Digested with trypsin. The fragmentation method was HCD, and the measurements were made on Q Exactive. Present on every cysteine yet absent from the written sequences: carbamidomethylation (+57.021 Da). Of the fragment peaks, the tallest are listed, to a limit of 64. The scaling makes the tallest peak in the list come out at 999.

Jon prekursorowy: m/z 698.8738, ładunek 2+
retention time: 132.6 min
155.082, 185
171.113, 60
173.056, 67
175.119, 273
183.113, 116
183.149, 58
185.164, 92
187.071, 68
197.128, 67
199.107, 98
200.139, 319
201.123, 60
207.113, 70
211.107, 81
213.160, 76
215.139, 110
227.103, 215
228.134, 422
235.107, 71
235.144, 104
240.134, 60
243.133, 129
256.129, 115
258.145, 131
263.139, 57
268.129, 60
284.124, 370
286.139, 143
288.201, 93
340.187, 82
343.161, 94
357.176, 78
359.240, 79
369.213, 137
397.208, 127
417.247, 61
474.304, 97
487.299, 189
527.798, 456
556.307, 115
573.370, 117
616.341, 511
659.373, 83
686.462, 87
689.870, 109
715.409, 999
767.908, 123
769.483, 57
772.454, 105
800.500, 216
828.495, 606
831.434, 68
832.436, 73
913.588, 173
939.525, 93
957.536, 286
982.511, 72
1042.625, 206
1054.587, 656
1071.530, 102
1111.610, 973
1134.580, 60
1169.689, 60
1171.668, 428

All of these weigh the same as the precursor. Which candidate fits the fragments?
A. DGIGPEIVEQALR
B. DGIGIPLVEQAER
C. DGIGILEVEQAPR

The answer is DGIGPEIVEQALR, option A.

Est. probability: 0.99
Peak annotations: y1 +R (175.119), y2 +L (288.201), y3 +A (359.240), y4 +Q (487.299), y5 +E (616.341), y6 +V (715.409), y7 +I (828.495), y8 +E (957.536), y9 +P (1054.587), y9++ (527.798), y10 +G (1111.610), y10++ (556.307), b2 +DG (173.056), b3 +I (286.139), b4 +G (343.161), y8-H2O (939.525), b3-H2O (268.129), a3 (258.145), precursor-H2O++ (689.870), internal GP (155.082), internal GI (171.113), internal IV-CO (185.164), internal PE-CO (199.107), internal IV (213.160), internal EI-CO (215.139), internal PE (227.103), internal GIG (228.134), internal EI (243.133), internal GPE (284.124), internal PEI (340.187), internal VEQ (357.176), internal IGPE (397.208)